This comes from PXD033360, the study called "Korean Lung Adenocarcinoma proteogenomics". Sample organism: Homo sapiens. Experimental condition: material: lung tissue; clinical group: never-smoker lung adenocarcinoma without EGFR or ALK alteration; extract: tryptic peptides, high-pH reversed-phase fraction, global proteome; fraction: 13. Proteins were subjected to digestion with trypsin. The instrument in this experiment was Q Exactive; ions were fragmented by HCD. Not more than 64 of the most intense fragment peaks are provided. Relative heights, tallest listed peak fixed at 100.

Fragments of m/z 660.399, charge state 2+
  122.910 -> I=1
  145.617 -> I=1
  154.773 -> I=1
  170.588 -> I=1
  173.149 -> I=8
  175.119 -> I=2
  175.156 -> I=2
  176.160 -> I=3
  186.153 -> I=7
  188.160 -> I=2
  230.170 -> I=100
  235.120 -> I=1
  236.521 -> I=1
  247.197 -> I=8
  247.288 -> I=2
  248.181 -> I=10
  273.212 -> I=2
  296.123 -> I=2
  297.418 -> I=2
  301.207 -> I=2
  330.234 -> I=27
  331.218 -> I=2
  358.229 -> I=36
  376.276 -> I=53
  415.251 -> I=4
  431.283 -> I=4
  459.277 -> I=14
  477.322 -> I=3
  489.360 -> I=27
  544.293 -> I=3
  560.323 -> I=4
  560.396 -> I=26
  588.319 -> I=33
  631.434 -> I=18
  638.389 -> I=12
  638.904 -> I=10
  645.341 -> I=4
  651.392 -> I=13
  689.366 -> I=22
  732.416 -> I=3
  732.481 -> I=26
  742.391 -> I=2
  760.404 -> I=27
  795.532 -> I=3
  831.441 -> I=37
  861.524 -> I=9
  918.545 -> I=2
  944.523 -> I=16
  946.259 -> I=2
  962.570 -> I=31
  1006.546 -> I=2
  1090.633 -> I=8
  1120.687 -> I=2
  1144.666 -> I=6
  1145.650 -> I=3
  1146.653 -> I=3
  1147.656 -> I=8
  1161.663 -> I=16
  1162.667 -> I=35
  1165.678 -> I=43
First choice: (+229.16)-QTETAALK(+229.16), firm
PTMs: a TMT 6/10/11-plex tag on the N-terminus and a TMT 6/10/11-plex tag on K8 | Molecular formula: C52[13C]8H104N12[15N]2O18 | Intensity explained: 69% | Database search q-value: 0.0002 | Organism: Homo sapiens | Measured neutral mass: 1318.783 Da | Residues whose order the peaks leave open: none
Assignments:
230.170 whole tag
330.234 a1
358.229 b1
376.276 y1
431.283 a2
459.277 b2
489.360 y2
560.323 a3
560.396 y3
588.319 b3
631.434 y4
651.392 prec-H2O^2
689.366 b4
732.481 y5
742.391 b5-H2O
760.404 b5
831.441 b6
861.524 y6
944.523 b7
962.570 y7